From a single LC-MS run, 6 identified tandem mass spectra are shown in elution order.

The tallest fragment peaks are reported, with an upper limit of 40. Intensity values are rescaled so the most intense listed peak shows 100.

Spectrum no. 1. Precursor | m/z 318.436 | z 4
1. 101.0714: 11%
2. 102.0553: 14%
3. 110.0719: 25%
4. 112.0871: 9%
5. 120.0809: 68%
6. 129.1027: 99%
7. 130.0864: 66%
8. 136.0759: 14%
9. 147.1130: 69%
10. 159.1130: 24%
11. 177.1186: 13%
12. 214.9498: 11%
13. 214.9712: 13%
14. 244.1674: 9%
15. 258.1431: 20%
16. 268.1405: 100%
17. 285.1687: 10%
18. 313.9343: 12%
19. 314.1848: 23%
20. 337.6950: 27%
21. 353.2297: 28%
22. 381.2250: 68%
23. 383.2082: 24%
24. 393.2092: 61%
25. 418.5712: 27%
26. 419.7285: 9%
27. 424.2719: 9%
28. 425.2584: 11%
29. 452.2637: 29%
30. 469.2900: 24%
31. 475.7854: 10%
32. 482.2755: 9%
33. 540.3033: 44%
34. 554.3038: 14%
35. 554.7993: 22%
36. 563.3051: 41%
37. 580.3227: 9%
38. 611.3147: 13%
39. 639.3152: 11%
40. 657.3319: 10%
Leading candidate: QRLAQIREEK
Assignment confidence: 90%
Bond coverage: 4 of 9 | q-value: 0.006
Annotated peaks: b2-NH3+ at 268.1405; y1-H2O+ at 129.1027; y1+ at 147.1130; b3-NH3+ at 381.2250; y1-NH3+ at 130.0864; y6-NH3++ at 393.2092; b4-NH3+ at 452.2637; y5++ at 337.6950; b4+ at 469.2900; prec-NH3++++ at 314.1848; y2-H2O+ at 258.1431; b9-NH3++ at 554.3038; E immonium at 102.0553; prec-H2O++++ at 313.9343; a1+ at 101.0714; b7-NH3++ at 425.2584; b2+ at 285.1687; b5-NH3+ at 580.3227; R-NH3 immonium at 112.0871

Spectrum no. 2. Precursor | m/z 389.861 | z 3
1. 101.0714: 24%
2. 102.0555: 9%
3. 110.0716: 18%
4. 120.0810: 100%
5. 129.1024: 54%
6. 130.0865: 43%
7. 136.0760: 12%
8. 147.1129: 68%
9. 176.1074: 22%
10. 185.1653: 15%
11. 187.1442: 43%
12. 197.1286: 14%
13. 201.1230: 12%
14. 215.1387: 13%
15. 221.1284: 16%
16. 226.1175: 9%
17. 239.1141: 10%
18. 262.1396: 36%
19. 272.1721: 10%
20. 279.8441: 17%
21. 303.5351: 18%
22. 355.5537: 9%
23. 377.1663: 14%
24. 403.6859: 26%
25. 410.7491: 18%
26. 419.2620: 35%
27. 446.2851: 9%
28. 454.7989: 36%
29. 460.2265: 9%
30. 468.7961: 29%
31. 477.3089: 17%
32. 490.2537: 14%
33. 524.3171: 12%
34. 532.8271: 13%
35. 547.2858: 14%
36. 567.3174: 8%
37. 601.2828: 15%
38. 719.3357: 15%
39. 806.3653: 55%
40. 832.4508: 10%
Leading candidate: FTISGDERDK
Assignment confidence: 99%
Bond coverage: 6 of 9 | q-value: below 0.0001 | From protein: N-acylethanolamine-hydrolyzing acid amidase (Naaa, Q9D7V9)
Annotated peaks: F immonium at 120.0810; y1+ at 147.1129; y7+ at 806.3653; y1-H2O+ at 129.1024; TI-CO internal at 187.1442; y1-NH3+ at 130.0865; y2+ at 262.1396; y7++ at 403.6859; a2+ at 221.1284; y6+ at 719.3357; TI-H2O internal at 197.1286; y4+ at 547.2858; TI internal at 215.1387; IS internal at 201.1230; E immonium at 102.0555; y8++ at 460.2265

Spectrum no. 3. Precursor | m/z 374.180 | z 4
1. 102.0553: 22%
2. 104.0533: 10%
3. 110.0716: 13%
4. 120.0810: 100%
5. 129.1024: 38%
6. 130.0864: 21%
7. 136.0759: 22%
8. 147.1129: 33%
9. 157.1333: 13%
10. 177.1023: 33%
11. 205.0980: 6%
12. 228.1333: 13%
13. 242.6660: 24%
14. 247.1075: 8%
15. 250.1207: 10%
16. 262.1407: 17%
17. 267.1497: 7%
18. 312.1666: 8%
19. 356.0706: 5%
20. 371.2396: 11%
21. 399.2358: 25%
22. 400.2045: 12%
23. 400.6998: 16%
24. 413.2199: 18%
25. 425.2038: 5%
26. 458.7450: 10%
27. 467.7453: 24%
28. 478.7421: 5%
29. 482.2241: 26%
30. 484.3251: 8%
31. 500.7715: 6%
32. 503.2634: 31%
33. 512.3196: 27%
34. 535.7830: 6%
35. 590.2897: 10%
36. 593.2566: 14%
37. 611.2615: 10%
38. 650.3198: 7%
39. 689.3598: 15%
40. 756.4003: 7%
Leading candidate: FFNEMAERHNAK
Assignment confidence: 90%
Bond coverage: 3 of 11 | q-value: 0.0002 | From protein: Small G protein signaling modulator 1 (Sgsm1, Q8BPQ7)
Annotated peaks: F immonium at 120.0810; y1-H2O+ at 129.1024; y1+ at 147.1129; E immonium at 102.0553; y1-NH3+ at 130.0864; y7++ at 413.2199; H immonium at 110.0716; M immonium at 104.0533; a2+ at 267.1497; y8++ at 478.7421

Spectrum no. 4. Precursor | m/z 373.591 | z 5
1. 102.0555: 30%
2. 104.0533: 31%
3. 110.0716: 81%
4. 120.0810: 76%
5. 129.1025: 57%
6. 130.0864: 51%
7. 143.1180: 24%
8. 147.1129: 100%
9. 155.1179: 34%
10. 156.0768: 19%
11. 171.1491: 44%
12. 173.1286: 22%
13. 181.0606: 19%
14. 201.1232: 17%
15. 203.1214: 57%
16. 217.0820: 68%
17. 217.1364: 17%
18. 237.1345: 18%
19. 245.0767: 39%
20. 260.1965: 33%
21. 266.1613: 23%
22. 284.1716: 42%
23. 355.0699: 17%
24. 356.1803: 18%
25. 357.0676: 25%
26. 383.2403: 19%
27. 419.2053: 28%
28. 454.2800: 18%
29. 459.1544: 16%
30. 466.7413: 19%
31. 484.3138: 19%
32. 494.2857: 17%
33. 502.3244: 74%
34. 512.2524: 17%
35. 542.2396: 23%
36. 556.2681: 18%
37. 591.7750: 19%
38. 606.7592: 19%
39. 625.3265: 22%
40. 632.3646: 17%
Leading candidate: VVMVTRHPDMDEAVHK
Assignment confidence: 90%
Bond coverage: 5 of 15 | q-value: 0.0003 | From protein: SH3 and multiple ankyrin repeat domains protein 1 (Shank1, D3YZU1)
Annotated peaks: y1+ at 147.1129; H immonium at 110.0716; y1-H2O+ at 129.1025; y1-NH3+ at 130.0864; a2+ at 171.1491; y2+ at 284.1716; M immonium at 104.0533; E immonium at 102.0555; y2-H2O+ at 266.1613; y3+ at 383.2403; y4+ at 454.2800; VTRH internal at 494.2857; y13+++ at 512.2524; PDMD internal at 459.1544

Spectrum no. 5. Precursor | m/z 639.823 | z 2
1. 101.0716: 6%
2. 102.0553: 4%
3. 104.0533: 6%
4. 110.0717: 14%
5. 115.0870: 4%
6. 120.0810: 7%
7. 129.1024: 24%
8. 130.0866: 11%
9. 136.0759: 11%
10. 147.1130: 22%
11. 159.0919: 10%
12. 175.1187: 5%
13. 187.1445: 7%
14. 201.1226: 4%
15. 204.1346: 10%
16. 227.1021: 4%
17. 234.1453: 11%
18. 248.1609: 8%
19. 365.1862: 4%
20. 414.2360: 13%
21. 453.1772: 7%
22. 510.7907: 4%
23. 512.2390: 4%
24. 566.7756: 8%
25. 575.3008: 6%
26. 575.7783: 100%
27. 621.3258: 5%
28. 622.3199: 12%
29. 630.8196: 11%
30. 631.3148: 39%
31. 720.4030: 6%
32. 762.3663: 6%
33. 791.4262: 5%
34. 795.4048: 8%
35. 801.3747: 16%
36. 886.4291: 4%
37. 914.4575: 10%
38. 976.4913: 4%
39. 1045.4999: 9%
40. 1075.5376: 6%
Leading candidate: ARSELEDIMSK
Assignment confidence: 90%
Bond coverage: 4 of 10 | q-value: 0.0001 | From protein: Phosphatidylinositol 3,4,5-trisphosphate-dependent Rac exchanger 1 protein (Prex1, Q69ZK0)
Annotated peaks: prec-NH3++ at 631.3148; y1-H2O+ at 129.1024; y1+ at 147.1130; b7+ at 801.3747; prec-H2O++ at 630.8196; y1-NH3+ at 130.0866; y2+ at 234.1453; b8+ at 914.4575; b9+ at 1045.4999; b10++ at 566.7756; M immonium at 104.0533; y3+ at 365.1862; E immonium at 102.0553

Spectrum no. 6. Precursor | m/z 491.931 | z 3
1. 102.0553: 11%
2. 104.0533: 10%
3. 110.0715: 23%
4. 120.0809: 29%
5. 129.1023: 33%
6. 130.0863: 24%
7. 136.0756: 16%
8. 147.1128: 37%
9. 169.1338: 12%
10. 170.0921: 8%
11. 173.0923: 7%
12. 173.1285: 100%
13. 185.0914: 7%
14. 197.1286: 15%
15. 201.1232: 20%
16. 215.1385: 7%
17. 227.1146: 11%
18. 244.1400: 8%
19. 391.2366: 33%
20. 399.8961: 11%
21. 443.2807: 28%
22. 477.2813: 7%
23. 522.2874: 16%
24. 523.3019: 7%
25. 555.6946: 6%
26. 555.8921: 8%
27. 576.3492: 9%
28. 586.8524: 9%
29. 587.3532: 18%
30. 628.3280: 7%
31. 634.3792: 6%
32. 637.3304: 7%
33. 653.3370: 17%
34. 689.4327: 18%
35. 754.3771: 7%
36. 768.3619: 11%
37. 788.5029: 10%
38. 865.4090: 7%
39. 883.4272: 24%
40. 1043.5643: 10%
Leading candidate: SIETPNVRADPFK
Assignment confidence: 90%
Bond coverage: 4 of 12 | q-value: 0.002
Annotated peaks: a2+ at 173.1285; y1+ at 147.1128; y1-H2O+ at 129.1023; y3+ at 391.2366; F immonium at 120.0809; y1-NH3+ at 130.0863; b2+ at 201.1232; PNVRAD internal at 653.3370; y9++ at 522.2874; E immonium at 102.0553; y9+ at 1043.5643; y11-H2O++ at 628.3280; y11++ at 637.3304

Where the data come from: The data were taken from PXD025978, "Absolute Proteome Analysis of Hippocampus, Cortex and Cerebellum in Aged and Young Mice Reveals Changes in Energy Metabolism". Sample from Mus musculus. Conditions of this sample: strain: C57BL/10J; extract: SDS lysate, MED FASP LysC and trypsin digest. The peptides result from digestion with trypsin. The instrument in this experiment was Q Exactive HF; ions were fragmented by HCD.